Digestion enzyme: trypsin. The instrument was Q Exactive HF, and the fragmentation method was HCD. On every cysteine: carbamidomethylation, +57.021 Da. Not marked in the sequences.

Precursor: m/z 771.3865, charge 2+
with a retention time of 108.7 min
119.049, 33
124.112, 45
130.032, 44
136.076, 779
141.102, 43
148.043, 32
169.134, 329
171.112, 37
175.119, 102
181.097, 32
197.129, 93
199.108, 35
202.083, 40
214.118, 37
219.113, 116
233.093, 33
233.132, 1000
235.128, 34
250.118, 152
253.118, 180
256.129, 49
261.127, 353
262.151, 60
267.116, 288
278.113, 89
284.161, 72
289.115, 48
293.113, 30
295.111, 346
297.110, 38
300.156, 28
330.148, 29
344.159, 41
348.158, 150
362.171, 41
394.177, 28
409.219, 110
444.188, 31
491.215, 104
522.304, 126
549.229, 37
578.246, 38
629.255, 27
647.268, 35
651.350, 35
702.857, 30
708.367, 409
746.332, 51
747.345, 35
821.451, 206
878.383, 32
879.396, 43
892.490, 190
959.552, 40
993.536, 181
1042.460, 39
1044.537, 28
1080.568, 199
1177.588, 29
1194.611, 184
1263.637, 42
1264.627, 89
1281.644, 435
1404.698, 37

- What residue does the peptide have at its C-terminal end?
  R (arginine).

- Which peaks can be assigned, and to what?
  171.112,int IG
175.119,y1+
197.129,b2-CH4SO+
202.083,int SN
233.132,a2+
261.127,b2+
262.151,y2+
284.161,b3-CH4SO+
289.115,int SNS
300.156,int IGE
330.148,b3-H2O+
348.158,b3+
409.219,y3+
444.188,b4-H2O+
522.304,y4+
549.229,b5+
651.350,y5+
708.367,y6+
821.451,y7+
892.490,y8+
993.536,y9+
1080.568,y10+
1177.588,y11-NH3+
1194.611,y11+
1263.637,y12-H2O+
1264.627,y12-NH3+
1281.644,y12+

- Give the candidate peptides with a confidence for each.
  M[Oxidation]ISNSTAIGEIFSR, secure, 99%